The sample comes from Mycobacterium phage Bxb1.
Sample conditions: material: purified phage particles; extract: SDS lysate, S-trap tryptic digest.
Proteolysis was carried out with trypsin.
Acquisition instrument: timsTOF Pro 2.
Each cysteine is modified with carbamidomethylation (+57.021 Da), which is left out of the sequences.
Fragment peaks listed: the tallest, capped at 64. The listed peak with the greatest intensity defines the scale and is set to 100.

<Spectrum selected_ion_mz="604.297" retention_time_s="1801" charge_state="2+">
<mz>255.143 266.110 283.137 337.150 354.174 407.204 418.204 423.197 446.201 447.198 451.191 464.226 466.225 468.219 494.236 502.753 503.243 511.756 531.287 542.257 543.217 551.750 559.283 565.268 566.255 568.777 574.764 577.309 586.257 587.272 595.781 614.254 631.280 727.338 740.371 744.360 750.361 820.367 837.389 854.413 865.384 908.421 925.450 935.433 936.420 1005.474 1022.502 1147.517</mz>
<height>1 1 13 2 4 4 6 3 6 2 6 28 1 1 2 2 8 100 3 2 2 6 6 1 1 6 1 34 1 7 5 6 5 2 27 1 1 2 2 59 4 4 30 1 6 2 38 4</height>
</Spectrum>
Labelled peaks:
407.204  y3
464.226  y4
577.309  y5
740.371  y6
854.413  y7
925.450  y8
1022.502  y9
511.756  y9^2+
568.777  y10^2+
283.137  b3
354.174  b4
468.219  b5
631.280  b6
744.360  b7
447.198  y4-NH3
837.389  y7-NH3
908.421  y8-NH3
1005.474  y9-NH3
502.753  y9-H2O^2+
503.243  y9-NH3^2+
266.110  b3-NH3
337.150  b4-NH3
451.191  b5-NH3
614.254  b6-NH3
727.338  b7-NH3
255.143  a3
595.781  precursor-NH3^2+
446.201  int. PANY
559.283  int. PANYL
Call: ANPANYLGTMR, probability 0.99
Mods: none | Calculated monoisotopic mass: 1206.5815 Da | Share of listed intensity explained: 88% | Backbone bonds with an ion: 8 of 10 | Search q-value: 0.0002 | Protein match: Major capsid protein (14, Q9B0A7) | Protein positions: 104-114 | Residues the ladder does not order: T9-R11